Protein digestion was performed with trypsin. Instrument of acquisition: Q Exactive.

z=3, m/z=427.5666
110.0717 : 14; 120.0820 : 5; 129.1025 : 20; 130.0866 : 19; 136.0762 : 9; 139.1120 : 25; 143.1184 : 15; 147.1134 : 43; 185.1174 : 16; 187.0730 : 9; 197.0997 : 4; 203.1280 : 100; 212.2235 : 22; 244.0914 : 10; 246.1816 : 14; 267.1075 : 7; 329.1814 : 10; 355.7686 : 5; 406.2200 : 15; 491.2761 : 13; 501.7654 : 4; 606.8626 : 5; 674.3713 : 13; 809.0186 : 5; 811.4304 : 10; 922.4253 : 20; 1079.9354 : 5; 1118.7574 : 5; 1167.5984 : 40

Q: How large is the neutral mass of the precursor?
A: By the relation M = (m/z − 1.00728) × 3, M is 1279.678 Da.

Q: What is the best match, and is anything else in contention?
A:
1. IGEGIHEGEIVK (confident)

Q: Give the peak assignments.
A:
m/z 147.1134: y1
m/z 246.1816: y2
m/z 674.3713: y6
m/z 811.4304: y7
m/z 406.2200: y7²⁺
m/z 491.2761: y9²⁺
m/z 1167.5984: y11
m/z 922.4253: b9
m/z 129.1025: y1-H2O
m/z 130.0866: y1-NH3
m/z 329.1814: y6-NH3²⁺
m/z 143.1184: a2
m/z 187.0730: internal GE
m/z 244.0914: internal GEG
m/z 267.1075: internal HE
m/z 110.0717: immonium H

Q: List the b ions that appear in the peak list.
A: b9.